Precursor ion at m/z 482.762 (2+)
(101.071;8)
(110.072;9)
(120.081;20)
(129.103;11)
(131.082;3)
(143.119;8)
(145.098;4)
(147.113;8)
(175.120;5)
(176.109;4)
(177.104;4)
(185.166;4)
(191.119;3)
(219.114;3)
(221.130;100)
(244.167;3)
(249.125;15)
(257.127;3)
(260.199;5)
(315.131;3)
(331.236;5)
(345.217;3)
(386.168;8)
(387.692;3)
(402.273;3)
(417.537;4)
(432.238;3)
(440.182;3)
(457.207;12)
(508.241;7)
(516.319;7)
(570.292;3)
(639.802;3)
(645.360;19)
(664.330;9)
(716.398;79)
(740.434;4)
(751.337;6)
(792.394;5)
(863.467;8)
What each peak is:
120.081  immonium F
129.103  y1-H2O
147.113  y1
191.119  internal-FA-CO
219.114  internal-FA
221.130  a2
249.125  b2
257.127  internal-NAA
260.199  y2
315.131  internal-AEN
331.236  y3
386.168  internal-AENA
402.273  y4
432.238  y8++
516.319  y5
645.360  y6
716.398  y7
863.467  y8
Peptide matches:
* TFAENAAIK - 0.99
Elemental formula: C43H69N11O14; Theoretical neutral mass: 963.5025 Da; Backbone bonds with an ion: 8 of 8; Protein: dITP/XTP pyrophosphatase (DEACI_0113, A0A8S0XUJ2); Neutral mass: 963.509 Da; Order not shown by the fragments: none

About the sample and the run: The biological material was derived from Acididesulfobacillus acetoxydans. Peptides were generated by digestion with trypsin. The mass spectrometer used was Orbitrap Exploris 480, with HCD as the fragmentation method.